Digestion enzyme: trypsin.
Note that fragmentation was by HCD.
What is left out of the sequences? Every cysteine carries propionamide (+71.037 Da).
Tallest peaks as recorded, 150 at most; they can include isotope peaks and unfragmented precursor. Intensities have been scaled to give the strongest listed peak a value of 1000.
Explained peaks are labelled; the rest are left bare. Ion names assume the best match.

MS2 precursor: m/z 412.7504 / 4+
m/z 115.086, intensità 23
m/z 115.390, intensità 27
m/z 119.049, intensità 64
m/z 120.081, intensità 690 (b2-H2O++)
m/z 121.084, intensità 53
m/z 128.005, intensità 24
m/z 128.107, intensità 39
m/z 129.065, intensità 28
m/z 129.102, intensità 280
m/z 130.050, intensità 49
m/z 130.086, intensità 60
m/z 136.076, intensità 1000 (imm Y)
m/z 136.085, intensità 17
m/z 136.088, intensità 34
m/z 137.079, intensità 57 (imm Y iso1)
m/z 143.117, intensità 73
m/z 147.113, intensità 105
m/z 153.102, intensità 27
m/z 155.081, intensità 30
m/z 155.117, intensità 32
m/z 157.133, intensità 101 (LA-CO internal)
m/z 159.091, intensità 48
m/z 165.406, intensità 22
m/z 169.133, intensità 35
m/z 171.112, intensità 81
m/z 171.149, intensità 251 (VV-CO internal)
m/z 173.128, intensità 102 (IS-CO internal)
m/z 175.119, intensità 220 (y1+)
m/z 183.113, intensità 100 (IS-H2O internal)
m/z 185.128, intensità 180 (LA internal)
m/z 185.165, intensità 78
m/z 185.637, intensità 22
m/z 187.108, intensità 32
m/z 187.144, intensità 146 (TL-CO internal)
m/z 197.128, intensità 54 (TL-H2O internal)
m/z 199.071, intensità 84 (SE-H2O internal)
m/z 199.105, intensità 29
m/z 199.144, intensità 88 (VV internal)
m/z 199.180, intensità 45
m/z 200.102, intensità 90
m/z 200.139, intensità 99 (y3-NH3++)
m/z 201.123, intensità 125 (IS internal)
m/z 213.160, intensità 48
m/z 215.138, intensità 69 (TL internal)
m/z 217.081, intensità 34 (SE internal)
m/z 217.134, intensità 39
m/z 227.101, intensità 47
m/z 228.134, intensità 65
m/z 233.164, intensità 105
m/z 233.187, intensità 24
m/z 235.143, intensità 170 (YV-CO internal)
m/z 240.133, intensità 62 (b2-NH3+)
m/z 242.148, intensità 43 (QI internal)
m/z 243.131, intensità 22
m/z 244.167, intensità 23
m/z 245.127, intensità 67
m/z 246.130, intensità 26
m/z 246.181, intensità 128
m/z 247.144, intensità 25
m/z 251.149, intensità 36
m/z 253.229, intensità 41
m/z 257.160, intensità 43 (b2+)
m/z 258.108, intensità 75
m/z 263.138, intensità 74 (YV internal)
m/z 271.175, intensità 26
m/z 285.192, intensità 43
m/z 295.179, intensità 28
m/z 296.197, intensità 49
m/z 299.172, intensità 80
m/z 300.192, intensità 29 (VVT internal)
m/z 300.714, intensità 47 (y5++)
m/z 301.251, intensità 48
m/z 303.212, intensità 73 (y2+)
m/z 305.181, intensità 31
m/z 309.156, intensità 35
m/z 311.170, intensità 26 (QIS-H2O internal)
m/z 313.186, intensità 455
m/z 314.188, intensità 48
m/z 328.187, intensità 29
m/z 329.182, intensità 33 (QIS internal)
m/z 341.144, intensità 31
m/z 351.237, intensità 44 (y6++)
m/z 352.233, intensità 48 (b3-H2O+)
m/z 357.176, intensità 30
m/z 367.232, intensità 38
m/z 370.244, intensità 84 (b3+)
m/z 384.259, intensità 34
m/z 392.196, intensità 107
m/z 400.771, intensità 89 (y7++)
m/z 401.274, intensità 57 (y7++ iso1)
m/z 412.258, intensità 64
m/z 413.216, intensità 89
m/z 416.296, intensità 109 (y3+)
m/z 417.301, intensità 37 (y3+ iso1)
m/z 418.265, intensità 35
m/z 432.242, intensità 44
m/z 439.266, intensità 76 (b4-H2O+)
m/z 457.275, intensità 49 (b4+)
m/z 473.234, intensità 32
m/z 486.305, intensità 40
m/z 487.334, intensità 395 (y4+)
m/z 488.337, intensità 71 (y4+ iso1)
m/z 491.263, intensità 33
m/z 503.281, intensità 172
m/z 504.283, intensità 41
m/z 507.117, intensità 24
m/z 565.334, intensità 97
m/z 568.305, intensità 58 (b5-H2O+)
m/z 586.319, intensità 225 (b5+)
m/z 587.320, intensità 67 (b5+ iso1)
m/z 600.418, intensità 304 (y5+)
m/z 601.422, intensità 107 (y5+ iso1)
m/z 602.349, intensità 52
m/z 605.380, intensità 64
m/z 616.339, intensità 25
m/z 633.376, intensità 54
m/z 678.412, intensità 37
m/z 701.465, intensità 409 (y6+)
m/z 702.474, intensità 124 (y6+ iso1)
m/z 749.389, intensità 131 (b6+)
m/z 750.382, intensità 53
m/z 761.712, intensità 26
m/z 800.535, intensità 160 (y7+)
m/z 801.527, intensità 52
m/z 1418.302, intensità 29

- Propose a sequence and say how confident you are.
  KQISEYVVTLALKR
Probability: 99%
Also possible: n/a

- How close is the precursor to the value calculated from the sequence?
  The calculated m/z is 412.7503, so the error is +0.3 ppm.

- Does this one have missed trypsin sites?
  Total missed: 2 (after K1 and K13).

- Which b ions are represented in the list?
  b2, b3, b4, b5 and b6.